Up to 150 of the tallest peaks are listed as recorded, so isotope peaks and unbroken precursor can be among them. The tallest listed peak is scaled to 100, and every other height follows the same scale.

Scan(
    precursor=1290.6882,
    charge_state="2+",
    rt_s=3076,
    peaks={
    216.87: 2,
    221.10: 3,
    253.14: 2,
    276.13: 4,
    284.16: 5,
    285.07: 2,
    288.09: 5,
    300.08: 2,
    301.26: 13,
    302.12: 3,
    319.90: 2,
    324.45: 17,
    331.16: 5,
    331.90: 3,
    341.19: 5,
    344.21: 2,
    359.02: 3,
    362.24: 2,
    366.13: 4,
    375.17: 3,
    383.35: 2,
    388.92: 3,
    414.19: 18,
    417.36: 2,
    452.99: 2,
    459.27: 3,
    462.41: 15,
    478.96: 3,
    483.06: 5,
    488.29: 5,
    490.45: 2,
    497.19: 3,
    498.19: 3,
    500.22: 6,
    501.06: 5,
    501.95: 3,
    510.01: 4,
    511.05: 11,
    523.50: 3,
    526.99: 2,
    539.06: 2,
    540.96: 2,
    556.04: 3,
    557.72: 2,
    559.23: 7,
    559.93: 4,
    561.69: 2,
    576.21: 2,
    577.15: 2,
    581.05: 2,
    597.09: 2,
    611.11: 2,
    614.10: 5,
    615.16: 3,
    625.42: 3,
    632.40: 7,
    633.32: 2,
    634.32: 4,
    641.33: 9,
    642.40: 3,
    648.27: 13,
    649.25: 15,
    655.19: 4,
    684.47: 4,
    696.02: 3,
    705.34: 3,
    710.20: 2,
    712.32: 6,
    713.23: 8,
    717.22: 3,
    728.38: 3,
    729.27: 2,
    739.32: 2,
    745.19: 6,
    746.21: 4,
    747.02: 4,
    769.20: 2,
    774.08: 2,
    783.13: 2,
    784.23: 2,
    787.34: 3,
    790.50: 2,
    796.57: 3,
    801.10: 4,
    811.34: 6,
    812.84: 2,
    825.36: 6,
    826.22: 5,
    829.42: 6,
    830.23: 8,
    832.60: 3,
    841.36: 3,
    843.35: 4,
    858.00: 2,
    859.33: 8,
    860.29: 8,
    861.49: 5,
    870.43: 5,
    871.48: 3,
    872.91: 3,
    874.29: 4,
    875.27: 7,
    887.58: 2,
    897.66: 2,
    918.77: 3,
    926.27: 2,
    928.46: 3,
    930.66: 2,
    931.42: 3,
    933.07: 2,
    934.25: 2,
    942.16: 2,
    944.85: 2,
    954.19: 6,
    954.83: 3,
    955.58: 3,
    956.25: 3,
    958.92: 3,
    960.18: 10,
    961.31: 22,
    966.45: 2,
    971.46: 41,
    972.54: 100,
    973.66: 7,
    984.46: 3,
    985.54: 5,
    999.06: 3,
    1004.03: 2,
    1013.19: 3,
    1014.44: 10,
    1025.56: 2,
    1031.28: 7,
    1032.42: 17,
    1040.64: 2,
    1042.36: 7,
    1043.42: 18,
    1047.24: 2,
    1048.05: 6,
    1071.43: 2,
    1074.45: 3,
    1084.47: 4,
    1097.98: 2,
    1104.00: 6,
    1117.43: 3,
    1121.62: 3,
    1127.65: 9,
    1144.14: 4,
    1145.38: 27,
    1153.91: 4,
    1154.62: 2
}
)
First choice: YHISMINIPAYGHVNPTLALVEK
Estimated confidence: 0.98
Elemental formula: C119H186N30O32S | Monoisotopic mass: 2579.3570 Da | Precursor error: +1.9 ppm | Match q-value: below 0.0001 | Order taken from the database: Y1-H2, S4-N7, P9-V14, P16-L18, E22-K23
Peaks accounted for:
m/z 276.13: y2
m/z 375.17: y3
m/z 488.29: y4
m/z 559.23: y5
m/z 870.43: y8
m/z 984.46: y9
m/z 301.26: b2
m/z 414.19: b3
m/z 859.33: b7
m/z 972.54: b8
m/z 841.36: b7-H2O
m/z 871.48: y8 13C
m/z 973.66: b8 13C

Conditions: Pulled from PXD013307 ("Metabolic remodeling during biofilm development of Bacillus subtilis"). organism=Bacillus subtilis subsp. subtilis NCIB 3610 = ATCC 6051 = DSM 10. Recorded for this sample: strain: NCIB 3610; material: pellicle biofilm cells; time: 28 h. Peptides were generated by digestion with trypsin. Fragmentation method: HCD. Fragment masses are of low resolution, good to about 0.5 m/z.